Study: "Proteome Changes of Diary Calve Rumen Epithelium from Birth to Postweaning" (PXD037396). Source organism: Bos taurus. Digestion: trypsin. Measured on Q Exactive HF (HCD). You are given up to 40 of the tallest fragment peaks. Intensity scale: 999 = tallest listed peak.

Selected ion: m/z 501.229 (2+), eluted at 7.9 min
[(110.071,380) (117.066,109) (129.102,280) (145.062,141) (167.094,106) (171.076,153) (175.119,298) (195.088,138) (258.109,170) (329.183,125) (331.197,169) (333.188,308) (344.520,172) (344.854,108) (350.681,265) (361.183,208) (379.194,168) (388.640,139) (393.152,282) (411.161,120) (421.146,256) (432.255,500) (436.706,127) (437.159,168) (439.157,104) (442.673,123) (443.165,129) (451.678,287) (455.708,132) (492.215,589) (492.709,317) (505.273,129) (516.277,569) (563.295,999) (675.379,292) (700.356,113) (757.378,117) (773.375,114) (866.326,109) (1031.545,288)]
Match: EDGHMVTGR (99%)
Modified residues: none | Calculated mass: 1000.4396 Da | Bond coverage: 7 of 8 | Protein match: Mitochondrial amidoxime reducing component 2 (MTARC2, Q1LZH1) | Position in protein: 98-106 | Protein's organism: Bos taurus | Neutral mass: 1000.443 Da | Stretches of unproven order: T7-G8
Peak labels:
[(110.071,380) [immonium H] (117.066,109) [?] (129.102,280) [?] (145.062,141) [?] (167.094,106) [int(GH-CO)] (171.076,153) [?] (175.119,298) [y1] (195.088,138) [int(GH)] (258.109,170) [?] (329.183,125) [?] (331.197,169) [?] (333.188,308) [y3] (344.520,172) [?] (344.854,108) [?] (350.681,265) [y6 2+] (361.183,208) [?] (379.194,168) [y7 2+] (388.640,139) [?] (393.152,282) [?] (411.161,120) [a4] (421.146,256) [b4-H2O] (432.255,500) [y4] (436.706,127) [y8 2+] (437.159,168) [?] (439.157,104) [b4] (442.673,123) [?] (443.165,129) [?] (451.678,287) [?] (455.708,132) [?] (492.215,589) [?] (492.709,317) [parent-NH3 2+] (505.273,129) [?] (516.277,569) [?] (563.295,999) [y5] (675.379,292) [?] (700.356,113) [y6] (757.378,117) [y7] (773.375,114) [?] (866.326,109) [?] (1031.545,288) [?]]